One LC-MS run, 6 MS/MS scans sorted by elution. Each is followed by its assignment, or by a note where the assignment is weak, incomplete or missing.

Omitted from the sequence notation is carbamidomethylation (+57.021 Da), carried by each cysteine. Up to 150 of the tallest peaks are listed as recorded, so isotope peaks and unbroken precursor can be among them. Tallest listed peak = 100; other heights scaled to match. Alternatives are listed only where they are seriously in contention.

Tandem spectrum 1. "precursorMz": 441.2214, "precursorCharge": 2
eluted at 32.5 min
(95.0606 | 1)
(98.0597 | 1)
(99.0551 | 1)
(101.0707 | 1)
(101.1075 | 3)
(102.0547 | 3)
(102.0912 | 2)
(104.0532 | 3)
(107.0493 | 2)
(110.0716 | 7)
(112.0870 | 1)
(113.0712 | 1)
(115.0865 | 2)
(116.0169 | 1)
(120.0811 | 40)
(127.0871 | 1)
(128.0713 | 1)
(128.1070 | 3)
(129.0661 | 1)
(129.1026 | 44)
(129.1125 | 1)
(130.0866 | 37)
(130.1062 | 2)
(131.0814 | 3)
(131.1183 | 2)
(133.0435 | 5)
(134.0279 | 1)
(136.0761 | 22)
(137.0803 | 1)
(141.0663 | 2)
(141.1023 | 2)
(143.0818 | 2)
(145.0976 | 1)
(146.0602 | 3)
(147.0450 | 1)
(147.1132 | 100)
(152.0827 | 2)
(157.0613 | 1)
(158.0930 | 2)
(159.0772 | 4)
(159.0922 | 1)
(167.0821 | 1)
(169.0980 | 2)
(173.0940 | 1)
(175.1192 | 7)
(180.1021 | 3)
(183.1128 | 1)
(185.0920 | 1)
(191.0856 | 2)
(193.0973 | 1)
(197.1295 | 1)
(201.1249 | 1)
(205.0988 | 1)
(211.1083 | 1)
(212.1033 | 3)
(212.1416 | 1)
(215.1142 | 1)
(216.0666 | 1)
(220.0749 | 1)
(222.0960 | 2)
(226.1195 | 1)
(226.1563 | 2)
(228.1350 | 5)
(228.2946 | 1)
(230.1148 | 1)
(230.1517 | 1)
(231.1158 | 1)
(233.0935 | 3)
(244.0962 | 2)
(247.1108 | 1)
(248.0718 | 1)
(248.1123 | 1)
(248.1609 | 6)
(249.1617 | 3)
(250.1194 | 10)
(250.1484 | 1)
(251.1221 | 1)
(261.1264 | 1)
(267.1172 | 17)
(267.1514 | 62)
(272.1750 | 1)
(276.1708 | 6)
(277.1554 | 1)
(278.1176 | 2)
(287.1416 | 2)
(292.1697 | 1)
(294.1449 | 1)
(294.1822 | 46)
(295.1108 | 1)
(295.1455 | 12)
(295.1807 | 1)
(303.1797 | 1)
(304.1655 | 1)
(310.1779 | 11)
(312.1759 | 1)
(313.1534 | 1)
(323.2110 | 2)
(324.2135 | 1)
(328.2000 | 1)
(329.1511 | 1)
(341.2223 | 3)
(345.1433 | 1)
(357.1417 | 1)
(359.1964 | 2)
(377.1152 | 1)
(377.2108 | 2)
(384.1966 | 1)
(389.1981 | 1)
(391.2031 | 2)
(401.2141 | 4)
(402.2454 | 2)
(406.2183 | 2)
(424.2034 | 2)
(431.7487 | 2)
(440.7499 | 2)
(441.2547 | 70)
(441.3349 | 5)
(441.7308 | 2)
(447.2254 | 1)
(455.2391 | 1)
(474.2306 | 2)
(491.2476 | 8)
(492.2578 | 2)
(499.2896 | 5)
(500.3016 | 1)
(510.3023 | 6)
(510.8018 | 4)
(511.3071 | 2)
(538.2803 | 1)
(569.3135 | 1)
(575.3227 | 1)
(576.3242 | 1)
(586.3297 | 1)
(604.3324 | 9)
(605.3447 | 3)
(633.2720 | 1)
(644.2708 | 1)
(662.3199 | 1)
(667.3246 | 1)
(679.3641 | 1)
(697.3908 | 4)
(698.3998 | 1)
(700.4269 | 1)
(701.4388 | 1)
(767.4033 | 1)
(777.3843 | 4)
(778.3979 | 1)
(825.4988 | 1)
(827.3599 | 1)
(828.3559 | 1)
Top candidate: NYLNETK
Certainty: 65%
Fragment assignments:
mz,ion
101.11,immonium K
102.05,immonium E
129.10,y1-H2O
130.09,y1-NH3
130.11,y1-H2O+i
136.08,immonium Y
137.08,immonium Y+i
147.11,y1
230.15,y2-H2O
248.16,y2
250.12,a2
251.12,a2+i
278.12,b2
345.14,internal-NET
359.20,y3-H2O
377.21,y3
384.20,y6^2
391.20,b3
491.25,y4
586.33,y5-H2O
604.33,y5
767.40,y6

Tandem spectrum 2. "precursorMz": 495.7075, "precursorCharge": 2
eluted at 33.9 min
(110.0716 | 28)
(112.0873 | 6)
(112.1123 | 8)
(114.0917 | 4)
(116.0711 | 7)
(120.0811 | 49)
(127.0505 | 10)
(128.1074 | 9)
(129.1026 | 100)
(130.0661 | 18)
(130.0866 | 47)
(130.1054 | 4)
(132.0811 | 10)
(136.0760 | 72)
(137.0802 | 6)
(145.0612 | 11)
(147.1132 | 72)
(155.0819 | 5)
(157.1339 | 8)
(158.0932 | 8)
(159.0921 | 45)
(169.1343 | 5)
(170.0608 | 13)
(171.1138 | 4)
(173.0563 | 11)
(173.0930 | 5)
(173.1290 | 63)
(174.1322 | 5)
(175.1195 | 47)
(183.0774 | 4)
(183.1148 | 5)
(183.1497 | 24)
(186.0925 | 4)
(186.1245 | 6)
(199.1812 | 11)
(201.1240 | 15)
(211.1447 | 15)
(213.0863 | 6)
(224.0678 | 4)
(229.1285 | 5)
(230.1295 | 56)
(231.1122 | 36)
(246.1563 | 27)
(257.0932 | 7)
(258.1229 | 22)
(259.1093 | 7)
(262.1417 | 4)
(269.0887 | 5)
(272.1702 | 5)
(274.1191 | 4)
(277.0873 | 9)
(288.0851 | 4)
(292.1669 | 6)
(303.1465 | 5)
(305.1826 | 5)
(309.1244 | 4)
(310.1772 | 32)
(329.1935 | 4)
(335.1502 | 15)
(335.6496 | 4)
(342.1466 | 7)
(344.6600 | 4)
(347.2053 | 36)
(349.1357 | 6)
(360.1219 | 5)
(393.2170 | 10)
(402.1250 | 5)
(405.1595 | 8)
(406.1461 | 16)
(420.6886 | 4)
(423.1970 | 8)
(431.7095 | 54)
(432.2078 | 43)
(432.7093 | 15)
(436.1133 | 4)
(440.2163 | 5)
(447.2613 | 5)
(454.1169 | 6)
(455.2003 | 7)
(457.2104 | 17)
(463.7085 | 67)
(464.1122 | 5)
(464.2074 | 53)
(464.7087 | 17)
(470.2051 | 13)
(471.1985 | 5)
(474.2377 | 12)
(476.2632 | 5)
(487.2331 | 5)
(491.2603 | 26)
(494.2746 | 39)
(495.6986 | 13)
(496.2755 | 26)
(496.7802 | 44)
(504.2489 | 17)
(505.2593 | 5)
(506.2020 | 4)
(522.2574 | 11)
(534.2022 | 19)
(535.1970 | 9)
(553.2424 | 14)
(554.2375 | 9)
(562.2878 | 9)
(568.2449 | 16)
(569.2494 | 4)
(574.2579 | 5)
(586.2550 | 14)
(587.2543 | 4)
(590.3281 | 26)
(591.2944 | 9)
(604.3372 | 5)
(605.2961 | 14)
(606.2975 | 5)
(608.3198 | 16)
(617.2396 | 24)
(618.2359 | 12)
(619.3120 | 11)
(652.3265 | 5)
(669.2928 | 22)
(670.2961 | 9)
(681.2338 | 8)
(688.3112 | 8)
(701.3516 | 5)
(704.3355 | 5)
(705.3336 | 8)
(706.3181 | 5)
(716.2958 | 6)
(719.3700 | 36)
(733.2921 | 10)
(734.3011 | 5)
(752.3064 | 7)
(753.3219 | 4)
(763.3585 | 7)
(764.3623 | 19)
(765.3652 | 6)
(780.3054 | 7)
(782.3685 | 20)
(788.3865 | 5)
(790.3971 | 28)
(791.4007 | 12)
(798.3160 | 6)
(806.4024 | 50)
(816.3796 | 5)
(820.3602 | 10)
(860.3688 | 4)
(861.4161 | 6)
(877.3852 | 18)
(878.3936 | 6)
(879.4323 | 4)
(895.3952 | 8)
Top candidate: no confident match

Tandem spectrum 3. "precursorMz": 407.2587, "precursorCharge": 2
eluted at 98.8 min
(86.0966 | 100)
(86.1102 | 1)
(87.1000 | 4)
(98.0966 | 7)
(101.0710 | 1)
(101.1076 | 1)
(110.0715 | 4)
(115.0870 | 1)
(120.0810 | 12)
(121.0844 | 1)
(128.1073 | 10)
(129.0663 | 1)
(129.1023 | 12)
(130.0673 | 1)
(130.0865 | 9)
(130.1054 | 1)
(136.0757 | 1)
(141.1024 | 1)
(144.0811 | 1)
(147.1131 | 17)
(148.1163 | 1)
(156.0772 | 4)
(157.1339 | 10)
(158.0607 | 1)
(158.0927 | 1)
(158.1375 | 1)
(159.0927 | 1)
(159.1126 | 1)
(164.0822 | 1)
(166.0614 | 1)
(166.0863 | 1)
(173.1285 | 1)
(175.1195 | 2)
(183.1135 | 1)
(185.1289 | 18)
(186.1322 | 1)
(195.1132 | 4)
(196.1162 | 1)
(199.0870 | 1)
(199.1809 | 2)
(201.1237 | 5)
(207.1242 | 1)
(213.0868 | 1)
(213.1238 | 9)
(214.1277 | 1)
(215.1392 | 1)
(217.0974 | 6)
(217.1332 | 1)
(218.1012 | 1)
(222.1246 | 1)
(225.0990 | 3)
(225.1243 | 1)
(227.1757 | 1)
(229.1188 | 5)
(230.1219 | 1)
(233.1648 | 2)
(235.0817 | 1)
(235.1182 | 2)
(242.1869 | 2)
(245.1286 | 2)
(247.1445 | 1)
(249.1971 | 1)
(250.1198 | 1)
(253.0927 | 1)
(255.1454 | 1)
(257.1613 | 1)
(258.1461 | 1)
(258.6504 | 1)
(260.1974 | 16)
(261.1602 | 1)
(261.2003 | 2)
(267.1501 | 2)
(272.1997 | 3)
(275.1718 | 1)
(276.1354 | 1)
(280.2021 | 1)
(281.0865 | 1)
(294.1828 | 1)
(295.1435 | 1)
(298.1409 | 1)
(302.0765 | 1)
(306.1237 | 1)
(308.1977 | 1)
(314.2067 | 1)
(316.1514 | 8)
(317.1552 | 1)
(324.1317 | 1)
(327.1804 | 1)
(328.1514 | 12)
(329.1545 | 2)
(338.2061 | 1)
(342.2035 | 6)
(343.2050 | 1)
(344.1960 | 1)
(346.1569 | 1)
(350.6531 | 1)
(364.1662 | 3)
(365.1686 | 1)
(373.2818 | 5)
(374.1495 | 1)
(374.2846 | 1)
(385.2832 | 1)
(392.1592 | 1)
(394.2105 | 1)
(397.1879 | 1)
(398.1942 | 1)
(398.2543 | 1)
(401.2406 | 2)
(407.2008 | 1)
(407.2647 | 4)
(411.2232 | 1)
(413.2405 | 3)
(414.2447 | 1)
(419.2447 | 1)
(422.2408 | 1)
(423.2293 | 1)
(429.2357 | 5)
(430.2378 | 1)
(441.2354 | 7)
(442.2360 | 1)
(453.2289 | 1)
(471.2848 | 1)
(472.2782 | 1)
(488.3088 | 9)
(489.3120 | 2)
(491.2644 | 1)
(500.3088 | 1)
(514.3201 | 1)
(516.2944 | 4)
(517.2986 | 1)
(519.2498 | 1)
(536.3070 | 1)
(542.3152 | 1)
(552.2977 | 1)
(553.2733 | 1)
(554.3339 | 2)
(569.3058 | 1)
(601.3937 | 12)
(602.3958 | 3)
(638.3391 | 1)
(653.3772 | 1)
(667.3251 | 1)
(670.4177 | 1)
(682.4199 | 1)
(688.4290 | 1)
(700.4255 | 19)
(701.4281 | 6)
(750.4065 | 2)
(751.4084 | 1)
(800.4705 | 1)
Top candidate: [+42.0106]-GLIDIIK
Certainty: 65%
Runners-up: [+42.0106]-GLLDILK [10%]; [+42.0106]-GLLDLLK [10%]
I/L variants: identical fragment masses.
Fragment assignments (top candidate):
mz,ion
86.10,immonium L/I
87.10,immonium L/I+i
101.11,immonium K
129.10,y1-H2O
130.09,y1-NH3
130.11,y1-H2O+i
147.11,y1
148.12,y1+i
185.13,a2
186.13,a2+i
195.11,b2-H2O
196.12,b2-H2O+i
199.18,internal-LI-CO
201.12,internal-ID-CO
213.12,b2
214.13,b2+i
227.18,internal-LI
229.12,internal-ID
230.12,internal-ID+i
242.19,y2-H2O
260.20,y2
261.20,y2+i
308.20,b3-H2O
342.20,internal-LID
343.21,internal-LID+i
373.28,y3
374.28,y3+i
398.25,p-H2O^2
413.24,a4
414.24,a4+i
423.23,b4-H2O
441.24,b4
442.24,b4+i
471.28,y4-NH3
488.31,y4
489.31,y4+i
536.31,b5-H2O
601.39,y5
602.40,y5+i

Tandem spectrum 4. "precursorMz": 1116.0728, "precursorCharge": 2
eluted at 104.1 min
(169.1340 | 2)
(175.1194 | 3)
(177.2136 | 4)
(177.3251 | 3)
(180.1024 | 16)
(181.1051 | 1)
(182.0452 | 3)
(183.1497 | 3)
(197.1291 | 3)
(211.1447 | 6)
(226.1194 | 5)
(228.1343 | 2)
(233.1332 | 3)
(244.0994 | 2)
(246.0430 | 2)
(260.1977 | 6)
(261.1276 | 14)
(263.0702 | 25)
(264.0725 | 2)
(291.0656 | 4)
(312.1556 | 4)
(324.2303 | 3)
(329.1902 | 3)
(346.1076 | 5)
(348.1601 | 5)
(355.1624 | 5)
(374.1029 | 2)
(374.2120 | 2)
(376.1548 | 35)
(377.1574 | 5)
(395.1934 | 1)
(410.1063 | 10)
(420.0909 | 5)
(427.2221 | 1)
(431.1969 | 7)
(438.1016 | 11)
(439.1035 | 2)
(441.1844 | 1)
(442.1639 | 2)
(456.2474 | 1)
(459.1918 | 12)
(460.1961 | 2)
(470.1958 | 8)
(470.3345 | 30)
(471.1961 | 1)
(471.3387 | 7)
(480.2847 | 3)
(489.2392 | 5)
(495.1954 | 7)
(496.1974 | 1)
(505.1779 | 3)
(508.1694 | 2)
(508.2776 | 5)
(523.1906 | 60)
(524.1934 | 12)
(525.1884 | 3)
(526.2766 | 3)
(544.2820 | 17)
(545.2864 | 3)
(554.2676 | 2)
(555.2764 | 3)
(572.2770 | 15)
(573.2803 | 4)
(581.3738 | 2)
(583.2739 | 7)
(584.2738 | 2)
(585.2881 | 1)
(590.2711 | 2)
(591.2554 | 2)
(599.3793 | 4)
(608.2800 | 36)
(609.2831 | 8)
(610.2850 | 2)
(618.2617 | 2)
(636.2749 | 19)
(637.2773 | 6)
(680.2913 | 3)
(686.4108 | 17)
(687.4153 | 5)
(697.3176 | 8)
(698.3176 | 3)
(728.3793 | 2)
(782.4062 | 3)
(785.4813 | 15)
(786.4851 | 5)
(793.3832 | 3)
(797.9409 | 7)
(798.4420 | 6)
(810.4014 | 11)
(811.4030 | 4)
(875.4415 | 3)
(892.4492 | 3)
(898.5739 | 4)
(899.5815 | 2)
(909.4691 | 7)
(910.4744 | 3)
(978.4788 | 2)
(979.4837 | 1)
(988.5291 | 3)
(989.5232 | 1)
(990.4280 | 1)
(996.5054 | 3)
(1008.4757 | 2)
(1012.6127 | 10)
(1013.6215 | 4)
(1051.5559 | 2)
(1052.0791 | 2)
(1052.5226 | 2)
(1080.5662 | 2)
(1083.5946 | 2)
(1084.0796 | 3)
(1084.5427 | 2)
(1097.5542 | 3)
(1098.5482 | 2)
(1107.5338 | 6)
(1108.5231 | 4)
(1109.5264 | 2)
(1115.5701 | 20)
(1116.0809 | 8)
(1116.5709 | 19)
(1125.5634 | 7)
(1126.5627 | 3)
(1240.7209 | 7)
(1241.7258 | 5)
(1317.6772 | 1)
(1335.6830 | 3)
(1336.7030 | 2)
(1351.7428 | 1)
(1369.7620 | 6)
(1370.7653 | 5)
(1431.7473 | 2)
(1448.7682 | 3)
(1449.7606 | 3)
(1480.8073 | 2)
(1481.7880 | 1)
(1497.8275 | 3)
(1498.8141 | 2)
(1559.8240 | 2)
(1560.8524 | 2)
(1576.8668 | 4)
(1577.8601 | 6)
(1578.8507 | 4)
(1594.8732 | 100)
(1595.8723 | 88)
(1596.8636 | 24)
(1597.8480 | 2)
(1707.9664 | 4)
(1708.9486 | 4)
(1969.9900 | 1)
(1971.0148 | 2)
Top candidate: no reliable match

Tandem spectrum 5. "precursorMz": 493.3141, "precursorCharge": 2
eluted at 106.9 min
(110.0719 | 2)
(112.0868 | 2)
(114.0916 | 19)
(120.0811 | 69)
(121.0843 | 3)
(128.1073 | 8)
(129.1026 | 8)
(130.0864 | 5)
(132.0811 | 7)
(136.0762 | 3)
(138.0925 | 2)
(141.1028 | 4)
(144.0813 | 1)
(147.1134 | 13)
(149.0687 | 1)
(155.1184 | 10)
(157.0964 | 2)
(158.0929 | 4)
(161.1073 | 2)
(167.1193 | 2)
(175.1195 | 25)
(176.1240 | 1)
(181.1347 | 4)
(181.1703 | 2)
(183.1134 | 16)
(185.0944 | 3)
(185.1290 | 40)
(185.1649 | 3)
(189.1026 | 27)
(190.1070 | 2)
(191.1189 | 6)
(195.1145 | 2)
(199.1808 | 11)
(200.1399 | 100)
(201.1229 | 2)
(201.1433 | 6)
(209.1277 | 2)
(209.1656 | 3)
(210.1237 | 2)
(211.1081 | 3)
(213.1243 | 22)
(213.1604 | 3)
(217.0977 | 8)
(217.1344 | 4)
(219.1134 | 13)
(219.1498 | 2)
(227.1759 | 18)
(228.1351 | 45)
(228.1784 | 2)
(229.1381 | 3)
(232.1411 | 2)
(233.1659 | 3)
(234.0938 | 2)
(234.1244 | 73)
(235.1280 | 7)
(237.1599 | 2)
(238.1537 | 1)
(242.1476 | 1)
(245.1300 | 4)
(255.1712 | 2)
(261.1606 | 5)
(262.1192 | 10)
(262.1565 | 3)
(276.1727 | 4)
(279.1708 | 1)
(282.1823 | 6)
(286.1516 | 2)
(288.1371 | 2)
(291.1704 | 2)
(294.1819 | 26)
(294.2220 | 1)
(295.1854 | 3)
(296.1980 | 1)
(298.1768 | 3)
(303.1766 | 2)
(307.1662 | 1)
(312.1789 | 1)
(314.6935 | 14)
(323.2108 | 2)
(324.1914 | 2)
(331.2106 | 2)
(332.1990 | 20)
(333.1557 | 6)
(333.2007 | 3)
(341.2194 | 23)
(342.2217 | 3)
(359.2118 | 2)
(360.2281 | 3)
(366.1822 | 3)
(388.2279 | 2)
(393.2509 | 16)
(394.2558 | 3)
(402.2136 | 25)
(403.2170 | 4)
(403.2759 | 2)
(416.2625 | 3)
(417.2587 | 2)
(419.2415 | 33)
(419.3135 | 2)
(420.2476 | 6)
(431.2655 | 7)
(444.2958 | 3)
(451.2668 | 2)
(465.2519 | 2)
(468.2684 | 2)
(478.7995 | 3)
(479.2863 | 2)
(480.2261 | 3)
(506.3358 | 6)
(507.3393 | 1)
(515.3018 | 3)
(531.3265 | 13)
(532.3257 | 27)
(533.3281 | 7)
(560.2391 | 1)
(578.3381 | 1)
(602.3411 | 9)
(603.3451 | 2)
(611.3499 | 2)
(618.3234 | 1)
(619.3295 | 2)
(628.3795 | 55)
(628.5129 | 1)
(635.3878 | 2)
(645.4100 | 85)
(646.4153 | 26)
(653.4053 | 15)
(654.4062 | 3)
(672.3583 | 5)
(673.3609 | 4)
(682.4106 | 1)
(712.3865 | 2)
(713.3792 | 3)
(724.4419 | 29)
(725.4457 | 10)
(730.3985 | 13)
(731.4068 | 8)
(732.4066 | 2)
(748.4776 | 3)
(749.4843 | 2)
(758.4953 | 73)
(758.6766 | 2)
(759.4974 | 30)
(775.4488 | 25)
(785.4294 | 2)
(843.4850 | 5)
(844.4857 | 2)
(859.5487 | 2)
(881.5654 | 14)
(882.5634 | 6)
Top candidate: LLNLTKQR
Certainty: 75%
Runners-up: NLILIPFR [10%]
More than one sequence is compatible with the scan.
Fragment assignments (top candidate):
mz,ion
112.09,immonium R-NH3
158.09,y1-NH3
175.12,y1
176.12,y1+i
199.18,a2
209.17,b2-H2O
227.18,b2
228.18,b2+i
286.15,y2-NH3
303.18,y2
314.69,y5-NH3^2
323.21,y5^2
324.19,b3-NH3
341.22,b3
342.22,b3+i
431.27,y3
515.30,y4-NH3
532.33,y4
533.33,y4+i
628.38,y5-NH3
645.41,y5
646.42,y5+i

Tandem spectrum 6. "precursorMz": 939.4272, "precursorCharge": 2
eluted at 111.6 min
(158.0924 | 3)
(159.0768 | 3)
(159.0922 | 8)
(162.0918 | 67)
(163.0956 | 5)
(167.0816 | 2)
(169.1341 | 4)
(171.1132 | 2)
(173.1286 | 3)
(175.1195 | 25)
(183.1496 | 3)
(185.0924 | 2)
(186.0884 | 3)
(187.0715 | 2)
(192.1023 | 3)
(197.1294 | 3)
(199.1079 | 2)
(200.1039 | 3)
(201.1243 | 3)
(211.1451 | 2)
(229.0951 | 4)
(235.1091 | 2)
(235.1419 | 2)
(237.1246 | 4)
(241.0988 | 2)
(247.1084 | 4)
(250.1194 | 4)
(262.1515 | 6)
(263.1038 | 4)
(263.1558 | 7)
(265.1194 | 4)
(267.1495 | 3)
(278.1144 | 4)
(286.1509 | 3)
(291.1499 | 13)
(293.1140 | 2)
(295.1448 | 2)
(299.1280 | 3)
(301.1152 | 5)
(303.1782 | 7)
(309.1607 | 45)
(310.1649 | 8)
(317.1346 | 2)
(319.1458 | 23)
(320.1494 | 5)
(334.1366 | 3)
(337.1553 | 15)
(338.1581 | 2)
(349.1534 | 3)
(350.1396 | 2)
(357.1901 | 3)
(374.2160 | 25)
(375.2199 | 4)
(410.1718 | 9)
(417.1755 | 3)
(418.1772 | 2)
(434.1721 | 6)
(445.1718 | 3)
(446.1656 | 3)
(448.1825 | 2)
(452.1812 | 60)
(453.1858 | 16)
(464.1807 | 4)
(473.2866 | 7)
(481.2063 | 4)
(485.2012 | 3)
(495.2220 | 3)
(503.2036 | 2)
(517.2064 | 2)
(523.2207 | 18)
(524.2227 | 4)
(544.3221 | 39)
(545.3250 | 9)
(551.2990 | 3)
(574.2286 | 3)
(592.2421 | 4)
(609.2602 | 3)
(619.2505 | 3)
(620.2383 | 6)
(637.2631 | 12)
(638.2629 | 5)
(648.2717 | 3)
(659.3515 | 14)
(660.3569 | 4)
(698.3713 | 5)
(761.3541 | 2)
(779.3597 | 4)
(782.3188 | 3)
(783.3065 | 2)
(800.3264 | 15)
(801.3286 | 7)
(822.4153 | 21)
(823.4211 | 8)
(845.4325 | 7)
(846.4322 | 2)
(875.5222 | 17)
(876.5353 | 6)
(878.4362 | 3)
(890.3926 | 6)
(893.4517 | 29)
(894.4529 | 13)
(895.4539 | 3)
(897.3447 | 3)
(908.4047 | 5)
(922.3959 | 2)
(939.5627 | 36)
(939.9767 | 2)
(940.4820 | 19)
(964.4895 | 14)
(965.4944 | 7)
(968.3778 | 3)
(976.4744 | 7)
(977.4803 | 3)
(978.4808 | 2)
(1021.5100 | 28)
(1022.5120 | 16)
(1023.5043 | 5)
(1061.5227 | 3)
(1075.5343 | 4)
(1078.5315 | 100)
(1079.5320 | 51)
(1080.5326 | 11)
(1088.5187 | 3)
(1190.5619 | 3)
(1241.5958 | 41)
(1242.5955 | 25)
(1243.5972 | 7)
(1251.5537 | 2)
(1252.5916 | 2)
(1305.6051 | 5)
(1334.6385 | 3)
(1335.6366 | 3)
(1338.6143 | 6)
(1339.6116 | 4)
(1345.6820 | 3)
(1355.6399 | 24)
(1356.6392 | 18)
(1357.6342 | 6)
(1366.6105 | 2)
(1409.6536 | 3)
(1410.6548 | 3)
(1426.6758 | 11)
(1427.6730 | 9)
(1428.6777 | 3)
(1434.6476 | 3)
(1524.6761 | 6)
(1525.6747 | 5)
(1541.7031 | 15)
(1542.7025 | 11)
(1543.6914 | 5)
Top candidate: none found

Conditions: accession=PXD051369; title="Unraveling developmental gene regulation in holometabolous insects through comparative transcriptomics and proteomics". Sample organism: Bombyx mori. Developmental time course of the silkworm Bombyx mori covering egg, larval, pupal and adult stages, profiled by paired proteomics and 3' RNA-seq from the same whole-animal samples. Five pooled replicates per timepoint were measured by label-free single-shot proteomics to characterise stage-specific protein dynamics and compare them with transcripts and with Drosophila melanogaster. Experimental condition: material: whole animal; time: pupa, day 3 post-pupation; stage: pupa. Digestion protease: trypsin. Mass spectrometer Orbitrap Exploris 480, fragmentation HCD.